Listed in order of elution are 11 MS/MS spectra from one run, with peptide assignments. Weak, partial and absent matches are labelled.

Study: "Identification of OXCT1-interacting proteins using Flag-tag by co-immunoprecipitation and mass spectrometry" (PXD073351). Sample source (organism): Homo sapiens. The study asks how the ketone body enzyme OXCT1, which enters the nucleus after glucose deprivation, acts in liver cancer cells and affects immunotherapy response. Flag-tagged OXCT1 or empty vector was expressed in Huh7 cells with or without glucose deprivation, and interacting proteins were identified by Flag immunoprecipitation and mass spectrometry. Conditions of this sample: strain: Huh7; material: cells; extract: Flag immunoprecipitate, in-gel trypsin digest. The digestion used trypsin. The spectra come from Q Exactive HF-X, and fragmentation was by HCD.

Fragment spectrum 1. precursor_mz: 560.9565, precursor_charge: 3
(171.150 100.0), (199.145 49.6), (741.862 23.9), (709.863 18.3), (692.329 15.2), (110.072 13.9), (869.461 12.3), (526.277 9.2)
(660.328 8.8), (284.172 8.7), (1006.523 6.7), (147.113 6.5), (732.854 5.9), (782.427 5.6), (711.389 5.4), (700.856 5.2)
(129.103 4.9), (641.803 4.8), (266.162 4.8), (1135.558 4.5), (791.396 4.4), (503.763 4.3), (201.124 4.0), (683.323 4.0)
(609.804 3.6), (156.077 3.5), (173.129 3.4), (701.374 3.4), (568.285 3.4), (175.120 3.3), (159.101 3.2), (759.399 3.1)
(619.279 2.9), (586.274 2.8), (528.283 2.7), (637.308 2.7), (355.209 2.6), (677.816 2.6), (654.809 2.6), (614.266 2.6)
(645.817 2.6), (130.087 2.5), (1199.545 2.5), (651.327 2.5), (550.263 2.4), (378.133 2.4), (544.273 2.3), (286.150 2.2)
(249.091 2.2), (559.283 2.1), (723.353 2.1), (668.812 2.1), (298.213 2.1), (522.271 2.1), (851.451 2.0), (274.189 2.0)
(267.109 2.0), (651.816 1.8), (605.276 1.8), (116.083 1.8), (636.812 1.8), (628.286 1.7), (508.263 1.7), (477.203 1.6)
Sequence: VVVTM(+15.99)EHSAK(+57.02)GNAHK (more likely than not)
Explained peaks: immonium H 110.072 | y1-H2O 129.103 | y1-NH3 130.087 | y1 147.113 | a2 171.150 | int(VT-CO) 173.129 | b2 199.145 | int(VT) 201.124 | int(TM(+15.99)) 249.091 | y2-H2O 266.162 | int(EH) 267.109 | y2 284.172 | b3 298.213 | y3 355.209 | int(TM(+15.99)E) 378.133 | int(VTM(+15.99)E) 477.203 | y9++ 503.763 | y5 526.277 | b5-H2O 528.283 | y10-H2O++ 559.283 | y10++ 568.285 | y11-CH4SO++ 609.804 | y11++ 641.803 | y12-CH4SO++ 660.328 | y12-H2O++ 683.323 | y12++ 692.329 | y13-CH4SO++ 709.863 | y6 711.389 | y13-H2O++ 732.854 | y13++ 741.862 | y14-CH4SO++ 759.399 | y7 782.427 | y14++ 791.396 | y8-H2O 851.451 | y8 869.461 | y9 1006.523 | y10 1135.558

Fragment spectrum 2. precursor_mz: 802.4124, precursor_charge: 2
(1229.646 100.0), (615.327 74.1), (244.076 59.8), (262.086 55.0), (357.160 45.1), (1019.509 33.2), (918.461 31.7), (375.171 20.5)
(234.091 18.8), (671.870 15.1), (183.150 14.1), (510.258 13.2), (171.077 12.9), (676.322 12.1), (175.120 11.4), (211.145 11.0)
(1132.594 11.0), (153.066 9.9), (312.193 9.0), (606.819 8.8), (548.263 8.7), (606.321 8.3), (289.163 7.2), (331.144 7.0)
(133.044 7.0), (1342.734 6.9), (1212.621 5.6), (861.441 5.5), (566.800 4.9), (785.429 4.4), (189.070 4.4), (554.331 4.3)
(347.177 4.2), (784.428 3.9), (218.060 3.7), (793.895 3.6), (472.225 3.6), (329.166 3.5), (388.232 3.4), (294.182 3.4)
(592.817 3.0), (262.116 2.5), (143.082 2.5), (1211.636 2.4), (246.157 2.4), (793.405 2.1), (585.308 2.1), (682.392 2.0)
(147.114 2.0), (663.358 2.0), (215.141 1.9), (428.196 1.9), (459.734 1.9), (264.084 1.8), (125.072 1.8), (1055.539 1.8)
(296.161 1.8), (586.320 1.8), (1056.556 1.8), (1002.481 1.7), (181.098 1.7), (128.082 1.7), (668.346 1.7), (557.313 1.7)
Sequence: C(+57.02)TLPLTGK(+57.02)QC(+57.02)VNR (highly likely)
Explained peaks: a1 133.044 | y1 175.120 | int(LP-CO) 183.150 | int(LP) 211.145 | int(TL) 215.141 | a2 234.091 | b2-H2O 244.076 | b2 262.086 | y2 289.163 | int(TLP-H2O) 294.182 | int(TLP) 312.193 | a3 347.177 | b3-H2O 357.160 | b3 375.171 | y3 388.232 | y7++ 459.734 | b4 472.225 | y8++ 510.258 | y4 548.263 | int(PLTGK(+57.02)) 554.331 | a5 557.313 | y9++ 566.800 | b5 585.308 | y10-H2O++ 606.321 | y10-NH3++ 606.819 | y10++ 615.327 | y11-NH3++ 663.358 | b6-H2O 668.346 | y11++ 671.870 | y5 676.322 | int(PLTGK(+57.02)Q) 682.392 | p-H2O++ 793.405 | p-NH3++ 793.895 | y6 861.441 | y7 918.461 | y8-NH3 1002.481 | y8 1019.509 | b9 1056.556 | y9 1132.594 | y10-H2O 1211.636 | y10-NH3 1212.621 | y10 1229.646 | y11 1342.734

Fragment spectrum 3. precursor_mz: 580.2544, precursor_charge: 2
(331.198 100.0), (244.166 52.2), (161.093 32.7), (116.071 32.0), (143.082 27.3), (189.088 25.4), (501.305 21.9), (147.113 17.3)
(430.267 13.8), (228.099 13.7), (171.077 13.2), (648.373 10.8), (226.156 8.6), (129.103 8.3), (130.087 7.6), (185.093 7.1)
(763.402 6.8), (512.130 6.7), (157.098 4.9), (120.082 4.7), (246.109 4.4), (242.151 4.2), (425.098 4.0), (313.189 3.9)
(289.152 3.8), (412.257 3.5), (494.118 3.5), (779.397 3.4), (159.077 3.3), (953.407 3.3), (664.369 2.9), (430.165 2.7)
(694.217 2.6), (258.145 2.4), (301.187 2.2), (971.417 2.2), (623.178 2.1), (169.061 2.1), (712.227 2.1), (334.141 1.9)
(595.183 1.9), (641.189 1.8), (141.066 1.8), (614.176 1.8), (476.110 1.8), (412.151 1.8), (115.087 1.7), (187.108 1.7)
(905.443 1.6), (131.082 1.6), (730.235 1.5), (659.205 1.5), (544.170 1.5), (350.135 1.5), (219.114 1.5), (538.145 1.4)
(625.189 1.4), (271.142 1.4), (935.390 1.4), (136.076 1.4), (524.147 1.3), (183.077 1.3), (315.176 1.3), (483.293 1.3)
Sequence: STGC(+47.98)DFAVSPK (highly likely)
Explained peaks: immonium F 120.082 | y1-H2O 129.103 | y1-NH3 130.087 | int(TG-CO) 131.082 | int(TG-H2O) 141.066 | y1 147.113 | int(SP-CO) 157.098 | int(TG) 159.077 | a2 161.093 | b2-H2O 171.077 | int(SP) 185.093 | int(VS) 187.108 | b2 189.088 | int(FA) 219.114 | y2-H2O 226.156 | b3-H2O 228.099 | y5-H2O++ 242.151 | y2 244.166 | b3 246.109 | int(AVS) 258.145 | y3-H2O 313.189 | y3 331.198 | int(DFA) 334.141 | y4-H2O 412.257 | int(TGC(+47.98)D) 425.098 | y4 430.267 | y5-H2O 483.293 | b5-H2O 494.118 | y5 501.305 | b5 512.130 | b6-H2O 641.189 | y6 648.373 | b6 659.205 | b7-H2O 712.227 | b7 730.235 | y7 763.402 | y9-H2O 953.407 | y9 971.417

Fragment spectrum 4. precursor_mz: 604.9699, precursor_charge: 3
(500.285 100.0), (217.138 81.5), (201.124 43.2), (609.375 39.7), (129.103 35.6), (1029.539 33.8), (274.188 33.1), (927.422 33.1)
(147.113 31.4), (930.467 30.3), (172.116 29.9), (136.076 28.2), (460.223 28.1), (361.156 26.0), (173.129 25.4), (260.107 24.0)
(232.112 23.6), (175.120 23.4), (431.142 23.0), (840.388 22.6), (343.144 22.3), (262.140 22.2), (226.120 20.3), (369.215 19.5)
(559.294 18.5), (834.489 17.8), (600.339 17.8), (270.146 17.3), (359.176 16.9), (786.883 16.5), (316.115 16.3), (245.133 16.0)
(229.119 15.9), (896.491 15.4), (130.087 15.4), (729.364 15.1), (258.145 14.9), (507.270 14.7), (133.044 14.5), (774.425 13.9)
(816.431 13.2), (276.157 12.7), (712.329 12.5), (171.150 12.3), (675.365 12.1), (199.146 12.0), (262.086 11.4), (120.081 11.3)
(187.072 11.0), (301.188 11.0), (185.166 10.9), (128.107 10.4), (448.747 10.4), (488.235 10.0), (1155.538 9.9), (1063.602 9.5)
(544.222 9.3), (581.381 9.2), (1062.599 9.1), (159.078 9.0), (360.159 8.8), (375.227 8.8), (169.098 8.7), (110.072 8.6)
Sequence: VTC(+57.02)VVVDISQN(-17.03)DPEVR (about even); VTC(+57.02)VVVDISQ(-17.03)NDPEVR (less likely)
Explained peaks (first sequence): immonium C(cam) 133.044 | a2 173.129 | y1 175.120 | b2 201.124 | y2 274.188 | b3-H2O 343.144 | int(C(+57.02)VV) 359.176 | b3 361.156 | b4 460.223 | y4 500.285 | b5 559.294 | y6 712.329 | y7 840.388 | y8 927.422 | y10 1155.538

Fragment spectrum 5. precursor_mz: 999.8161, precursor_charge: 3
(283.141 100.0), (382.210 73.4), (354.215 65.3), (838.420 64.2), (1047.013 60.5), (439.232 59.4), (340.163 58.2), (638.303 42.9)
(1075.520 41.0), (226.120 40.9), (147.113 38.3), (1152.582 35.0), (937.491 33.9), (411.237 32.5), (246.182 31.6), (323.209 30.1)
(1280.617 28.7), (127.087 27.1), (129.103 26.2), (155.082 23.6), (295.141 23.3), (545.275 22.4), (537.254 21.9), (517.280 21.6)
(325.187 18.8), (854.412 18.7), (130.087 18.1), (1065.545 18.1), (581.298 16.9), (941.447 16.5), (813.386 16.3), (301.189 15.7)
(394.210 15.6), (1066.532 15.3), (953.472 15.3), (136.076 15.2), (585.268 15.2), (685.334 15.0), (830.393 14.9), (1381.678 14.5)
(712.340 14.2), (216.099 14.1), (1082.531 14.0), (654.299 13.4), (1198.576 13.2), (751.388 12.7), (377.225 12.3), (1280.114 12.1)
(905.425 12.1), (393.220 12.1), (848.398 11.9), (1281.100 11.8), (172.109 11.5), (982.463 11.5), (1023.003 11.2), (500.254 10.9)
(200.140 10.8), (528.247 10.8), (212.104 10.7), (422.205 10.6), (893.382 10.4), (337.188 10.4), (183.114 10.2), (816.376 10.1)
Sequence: no peptide assigned

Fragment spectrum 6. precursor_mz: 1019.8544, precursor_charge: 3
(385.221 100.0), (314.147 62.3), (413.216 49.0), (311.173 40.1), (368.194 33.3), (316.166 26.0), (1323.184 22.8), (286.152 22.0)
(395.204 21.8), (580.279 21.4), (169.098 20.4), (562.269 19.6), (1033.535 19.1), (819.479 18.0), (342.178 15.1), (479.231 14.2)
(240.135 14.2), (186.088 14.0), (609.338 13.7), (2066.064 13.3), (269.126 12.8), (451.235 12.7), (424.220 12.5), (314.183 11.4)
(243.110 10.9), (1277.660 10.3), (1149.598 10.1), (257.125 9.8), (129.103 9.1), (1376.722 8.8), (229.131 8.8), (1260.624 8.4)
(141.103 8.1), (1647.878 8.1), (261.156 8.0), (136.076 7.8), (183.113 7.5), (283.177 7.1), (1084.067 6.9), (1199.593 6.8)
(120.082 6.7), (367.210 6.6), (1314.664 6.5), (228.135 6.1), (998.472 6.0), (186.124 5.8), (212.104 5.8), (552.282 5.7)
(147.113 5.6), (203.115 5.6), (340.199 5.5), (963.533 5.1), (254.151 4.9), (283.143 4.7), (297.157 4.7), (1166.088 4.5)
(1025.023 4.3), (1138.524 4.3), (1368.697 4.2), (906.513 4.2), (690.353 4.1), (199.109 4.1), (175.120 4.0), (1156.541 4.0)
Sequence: AGGAGVPAFYTPTGYGTLVQEGGSPIK(+57.02)YNK (highly likely)
Explained peaks: immonium F 120.082 | y1-H2O 129.103 | immonium Y 136.076 | int(PA-CO) 141.103 | y1 147.113 | int(PA) 169.098 | b3 186.088 | int(TP) 199.109 | int(VQ) 228.135 | a4 229.131 | int(GGAG) 243.110 | int(GVP) 254.151 | b4 257.125 | y2 261.156 | a5 286.152 | b5 314.147 | int(PAF) 316.166 | a6 385.221 | b6-H2O 395.204 | b6 413.216 | y3 424.220 | int(PAFY) 479.231 | int(PAFYT) 580.279 | y4 609.338 | y6 819.479 | y7 906.513 | y8 963.533 | y19-NH3++ 1025.023 | y19++ 1033.535 | y20++ 1084.067 | y10 1149.598 | y11-NH3 1260.624 | y11 1277.660 | y24-NH3++ 1314.664 | y24++ 1323.184 | y12 1376.722 | y15 1647.878 | y19 2066.064

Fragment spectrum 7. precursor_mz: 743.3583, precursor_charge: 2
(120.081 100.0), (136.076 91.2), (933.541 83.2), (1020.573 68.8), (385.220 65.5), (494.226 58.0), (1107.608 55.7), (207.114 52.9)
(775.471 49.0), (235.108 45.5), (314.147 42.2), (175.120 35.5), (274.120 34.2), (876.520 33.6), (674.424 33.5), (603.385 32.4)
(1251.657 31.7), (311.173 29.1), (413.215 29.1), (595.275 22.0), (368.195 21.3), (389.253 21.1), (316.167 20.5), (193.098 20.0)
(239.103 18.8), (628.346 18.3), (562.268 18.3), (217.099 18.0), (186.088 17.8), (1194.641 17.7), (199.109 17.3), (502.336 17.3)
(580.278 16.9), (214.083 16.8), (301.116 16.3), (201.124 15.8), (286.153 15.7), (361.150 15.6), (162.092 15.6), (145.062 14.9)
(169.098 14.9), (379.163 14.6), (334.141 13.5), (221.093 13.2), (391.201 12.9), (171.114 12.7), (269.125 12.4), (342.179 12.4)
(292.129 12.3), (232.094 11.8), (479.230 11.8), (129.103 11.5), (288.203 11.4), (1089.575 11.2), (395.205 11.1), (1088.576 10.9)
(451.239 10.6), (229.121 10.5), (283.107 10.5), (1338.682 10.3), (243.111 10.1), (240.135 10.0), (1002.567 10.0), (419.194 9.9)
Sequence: AGGAGVPAFYTPTGYG (highly likely)
Explained peaks: immonium F 120.081 | immonium Y 136.076 | b3 186.088 | y2-H2O 221.093 | y2 239.103 | int(GGAG) 243.111 | a5 286.153 | b5 314.147 | int(PAF) 316.167 | y4-H2O 379.163 | a6 385.220 | b6-H2O 395.205 | b6 413.215 | int(PTGY) 419.194 | int(PAFY) 479.230 | y5 494.226 | int(PAFYT) 580.278 | y6 595.275

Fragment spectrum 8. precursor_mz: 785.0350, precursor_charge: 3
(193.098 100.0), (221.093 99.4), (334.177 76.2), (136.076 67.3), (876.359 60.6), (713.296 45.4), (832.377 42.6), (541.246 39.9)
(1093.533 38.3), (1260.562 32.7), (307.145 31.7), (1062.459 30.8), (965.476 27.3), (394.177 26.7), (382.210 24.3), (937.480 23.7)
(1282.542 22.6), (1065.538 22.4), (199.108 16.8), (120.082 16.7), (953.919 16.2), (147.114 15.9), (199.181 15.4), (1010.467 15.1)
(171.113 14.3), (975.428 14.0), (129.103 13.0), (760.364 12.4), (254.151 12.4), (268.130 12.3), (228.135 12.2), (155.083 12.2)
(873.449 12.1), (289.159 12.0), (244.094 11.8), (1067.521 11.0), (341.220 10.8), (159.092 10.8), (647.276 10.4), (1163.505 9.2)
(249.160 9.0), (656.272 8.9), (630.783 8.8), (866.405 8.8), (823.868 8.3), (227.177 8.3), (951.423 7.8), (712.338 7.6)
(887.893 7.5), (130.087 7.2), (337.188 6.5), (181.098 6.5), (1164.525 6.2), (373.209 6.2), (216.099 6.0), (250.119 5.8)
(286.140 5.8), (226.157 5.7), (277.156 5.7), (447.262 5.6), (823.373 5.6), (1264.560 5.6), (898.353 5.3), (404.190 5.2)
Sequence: GYLLNEPGVQPTSVYGDFSC(+57.02)K plus a sodium ion in place of a proton (+21.982 Da), site not determined (highly likely)
Explained peaks: immonium F 120.082 | y1-H2O 129.103 | y1-NH3 130.087 | immonium Y 136.076 | y1 147.114 | int(PG) 155.083 | int(PT-CO) 171.113 | int(PT-H2O) 181.098 | a2 193.098 | int(PT) 199.108 | int(LL-CO) 199.181 | b2 221.093 | int(LL) 227.177 | int(LN) 228.135 | int(YL-CO) 249.160 | int(PGV) 254.151 | int(PTS-H2O) 268.130 | int(YL) 277.156 | int(PTS) 286.140 | y2 307.145 | b3 334.177 | int(LLN) 341.220 | int(PGVQ) 382.210 | y3 394.177 | b4 447.262 | y4 541.246 | y11++ 630.783 | y5 656.272 | y6 713.296 | b8 866.405 | y7 876.359 | y16-H2O++ 887.893 | a9 937.480 | y17++ 953.919 | b9 965.476 | y8 975.428 | y18++ 1010.467 | y9 1062.459 | a10 1065.538 | b10 1093.533 | y10 1163.505 | y11 1260.562

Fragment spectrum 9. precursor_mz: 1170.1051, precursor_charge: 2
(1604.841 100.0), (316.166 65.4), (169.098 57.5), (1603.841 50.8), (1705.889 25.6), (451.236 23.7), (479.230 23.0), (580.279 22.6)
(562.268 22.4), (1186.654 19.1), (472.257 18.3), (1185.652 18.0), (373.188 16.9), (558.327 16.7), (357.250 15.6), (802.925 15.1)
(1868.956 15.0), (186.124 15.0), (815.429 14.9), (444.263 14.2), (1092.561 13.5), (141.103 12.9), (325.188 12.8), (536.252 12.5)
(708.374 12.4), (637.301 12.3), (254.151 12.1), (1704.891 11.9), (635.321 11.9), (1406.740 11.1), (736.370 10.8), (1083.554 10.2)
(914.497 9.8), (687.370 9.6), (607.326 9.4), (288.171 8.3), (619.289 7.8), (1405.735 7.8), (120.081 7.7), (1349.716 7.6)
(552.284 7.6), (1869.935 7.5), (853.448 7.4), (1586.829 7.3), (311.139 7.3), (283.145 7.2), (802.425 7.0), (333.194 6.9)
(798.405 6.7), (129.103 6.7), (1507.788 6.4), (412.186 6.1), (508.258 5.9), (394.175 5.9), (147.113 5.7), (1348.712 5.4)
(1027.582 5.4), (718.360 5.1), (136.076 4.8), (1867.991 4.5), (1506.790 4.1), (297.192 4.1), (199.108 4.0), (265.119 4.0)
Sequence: GVPAFYTPTGYGTLVQEGGSPIK (almost certain)
Explained peaks: immonium F 120.081 | a2 129.103 | immonium Y 136.076 | y1 147.113 | b3 254.151 | a4 297.192 | int(PAF) 316.166 | b4 325.188 | y3 357.250 | int(FYT-H2O) 394.175 | int(FYT) 412.186 | a5 444.263 | b5 472.257 | int(PAFY) 479.230 | y6 558.327 | int(PAFYT) 580.279 | a6 607.326 | b6 635.321 | y7 687.370 | a7 708.374 | b7-H2O 718.360 | b7 736.370 | y8-NH3 798.405 | y16++ 802.425 | y8 815.429 | y9 914.497 | y10 1027.582 | y21-NH3++ 1083.554 | y12 1185.652 | y12 isotope 1186.654 | y13 1348.712 | y13 isotope 1349.716 | y14 1405.735 | y14 isotope 1406.740 | y15 1506.790 | y15 isotope 1507.788 | y16 1603.841 | y17 1704.891

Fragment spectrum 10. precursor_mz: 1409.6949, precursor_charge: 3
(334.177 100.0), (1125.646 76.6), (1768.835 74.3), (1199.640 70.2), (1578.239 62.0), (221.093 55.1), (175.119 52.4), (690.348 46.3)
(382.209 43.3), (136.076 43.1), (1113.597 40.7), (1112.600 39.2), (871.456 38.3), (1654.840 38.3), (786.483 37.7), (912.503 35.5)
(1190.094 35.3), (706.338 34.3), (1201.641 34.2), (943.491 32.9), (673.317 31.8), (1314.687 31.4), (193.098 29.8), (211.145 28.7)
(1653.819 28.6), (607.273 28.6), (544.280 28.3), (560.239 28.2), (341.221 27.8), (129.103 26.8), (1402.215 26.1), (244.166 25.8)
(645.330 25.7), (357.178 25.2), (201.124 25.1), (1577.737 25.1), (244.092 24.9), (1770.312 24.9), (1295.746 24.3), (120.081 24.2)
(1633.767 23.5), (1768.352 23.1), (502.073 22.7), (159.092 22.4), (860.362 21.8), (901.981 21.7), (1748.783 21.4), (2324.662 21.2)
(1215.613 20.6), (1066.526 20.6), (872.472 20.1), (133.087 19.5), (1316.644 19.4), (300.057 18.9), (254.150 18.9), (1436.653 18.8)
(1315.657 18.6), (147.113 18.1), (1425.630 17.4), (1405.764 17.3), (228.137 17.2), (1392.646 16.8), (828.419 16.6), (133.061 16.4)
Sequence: GYLLNEPGVQPTSVYGDFSC(+57.02)KEEPEIDSPGGDIGLSLQR picked at isotope +3 (highly likely); GYLLNEPGVQ(+0.98)PTSVYGDFSC(+57.02)KEEPEIDSPGGDIGLSLQR picked at isotope +2 (less likely)
Explained peaks (first sequence): immonium F 120.081 | immonium Y 136.076 | y1 175.119 | a2 193.098 | b2 221.093 | int(PGV) 254.150 | b3 334.177 | int(LLN) 341.221 | int(LNE) 357.178 | int(PGVQ) 382.209 | b5-NH3 544.280 | b6-NH3 673.317 | b6 690.348 | y7 786.483 | b9 943.491 | y11 1112.600 | y11 isotope 1113.597 | y12 1199.640

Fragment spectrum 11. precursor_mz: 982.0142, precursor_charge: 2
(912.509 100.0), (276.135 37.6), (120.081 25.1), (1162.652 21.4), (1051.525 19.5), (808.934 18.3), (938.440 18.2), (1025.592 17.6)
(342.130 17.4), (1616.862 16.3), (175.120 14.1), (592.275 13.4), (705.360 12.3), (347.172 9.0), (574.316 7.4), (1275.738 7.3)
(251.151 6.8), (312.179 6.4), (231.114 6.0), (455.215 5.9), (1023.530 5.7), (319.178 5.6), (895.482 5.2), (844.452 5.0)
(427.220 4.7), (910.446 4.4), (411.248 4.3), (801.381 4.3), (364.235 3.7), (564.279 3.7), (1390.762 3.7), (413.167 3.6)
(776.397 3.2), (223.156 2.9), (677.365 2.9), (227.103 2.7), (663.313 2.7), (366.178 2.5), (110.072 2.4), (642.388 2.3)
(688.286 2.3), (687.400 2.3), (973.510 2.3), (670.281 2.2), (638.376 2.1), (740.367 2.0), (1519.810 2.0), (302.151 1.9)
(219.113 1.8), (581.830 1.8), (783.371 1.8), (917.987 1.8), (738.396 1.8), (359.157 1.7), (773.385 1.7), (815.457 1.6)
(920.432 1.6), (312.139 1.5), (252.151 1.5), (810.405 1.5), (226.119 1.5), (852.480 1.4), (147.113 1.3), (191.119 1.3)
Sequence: GAFAPEDIHIPQIYVHR (almost certain)
Explained peaks: immonium H 110.072 | immonium F 120.081 | y1 175.120 | int(AF-CO) 191.119 | int(AF) 219.113 | int(IH-CO) 223.156 | int(PQ) 226.119 | int(PE) 227.103 | int(IH) 251.151 | b3 276.135 | y2 312.179 | a4 319.178 | int(PED) 342.130 | b4 347.172 | int(IHI) 364.235 | int(DIH) 366.178 | y3 411.248 | int(APED) 413.167 | int(PEDI) 455.215 | y4 574.316 | y9++ 581.830 | int(PEDIH) 592.275 | y10++ 638.376 | b7-H2O 670.281 | y5 687.400 | int(PEDIHI) 705.360 | int(PQIYVH) 738.396 | a8 773.385 | b8-H2O 783.371 | b8 801.381 | y13++ 808.934 | y6 815.457 | y14++ 844.452 | y7-NH3 895.482 | a9 910.446 | y7 912.509 | y15++ 917.987 | b9-H2O 920.432 | b9 938.440 | p-NH3++ 973.510 | a10 1023.530 | y8 1025.592 | b10 1051.525 | y9 1162.652 | y10 1275.738 | y11 1390.762 | y12 1519.810 | y13 1616.862